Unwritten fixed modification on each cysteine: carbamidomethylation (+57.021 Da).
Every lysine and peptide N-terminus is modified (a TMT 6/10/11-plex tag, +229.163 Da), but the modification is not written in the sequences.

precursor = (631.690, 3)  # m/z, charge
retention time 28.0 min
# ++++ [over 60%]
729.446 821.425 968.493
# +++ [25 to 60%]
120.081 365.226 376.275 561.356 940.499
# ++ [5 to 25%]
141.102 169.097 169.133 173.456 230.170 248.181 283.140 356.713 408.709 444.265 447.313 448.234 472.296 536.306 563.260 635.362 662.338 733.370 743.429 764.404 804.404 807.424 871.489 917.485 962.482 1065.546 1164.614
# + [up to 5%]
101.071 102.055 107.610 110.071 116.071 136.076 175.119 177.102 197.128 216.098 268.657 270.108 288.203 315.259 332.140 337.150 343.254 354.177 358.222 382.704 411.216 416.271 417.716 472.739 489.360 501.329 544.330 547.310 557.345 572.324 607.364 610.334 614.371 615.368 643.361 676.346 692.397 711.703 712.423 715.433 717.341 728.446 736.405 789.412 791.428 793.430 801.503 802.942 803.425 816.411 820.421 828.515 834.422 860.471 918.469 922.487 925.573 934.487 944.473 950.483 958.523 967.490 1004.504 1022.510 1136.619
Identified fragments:
y(1) +K 376.275
y(2) +A 447.313
y(3) +N 561.356
y(5) +PA 729.446
y(5)++ 365.226
y(6) +V 828.515
y(7) +P 925.573
b(1) +L 343.254
b(2) +E 472.296
b(3) +Y 635.362
b(4) +E 764.404
b(5) +G 821.425
b(6) +F 968.493
b(7) +P 1065.546
b(8) +V 1164.614
y(3)-NH3 544.330
y(4)-NH3 615.368
y(5)-NH3 712.423
y(5)-NH3++ 356.713
b(6)-H2O 950.483
a(1) 315.259
a(3) 607.364
a(4) 736.405
a(5) 793.430
a(6) 940.499
a(8) 1136.619
internal PA-CO 141.102
internal PA 169.097
internal PV-CO 169.133
internal PV 197.128
internal PAN 283.140
internal PANA 354.177
imm(E) 102.055
imm(F) 120.081
imm(Y) 136.076
tag ion 230.170
Best hit: LEYEGFPVPANAK
Match confidence: 99%
Modified residues: only the fixed ones | Intensity explained: 70% | Organism: Homo sapiens | Observed mass: 1892.048 Da | Order not fixed by the main ion series: P9-A10

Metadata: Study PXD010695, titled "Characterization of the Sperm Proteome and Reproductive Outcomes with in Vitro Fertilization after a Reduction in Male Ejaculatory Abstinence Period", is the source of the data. The biological source of the sample is Homo sapiens. The study asks why semen from a short ejaculatory abstinence gives better sperm quality and IVF outcomes. Normal men gave a semen sample after 3–7 days of abstinence and a second one after 1–3 hours, and sperm proteomes and protein lysine modifications were compared between the two abstinence periods. The protein sample was treated with trypsin for digestion. For these measurements the instrument was Orbitrap Fusion and fragmentation was done by HCD.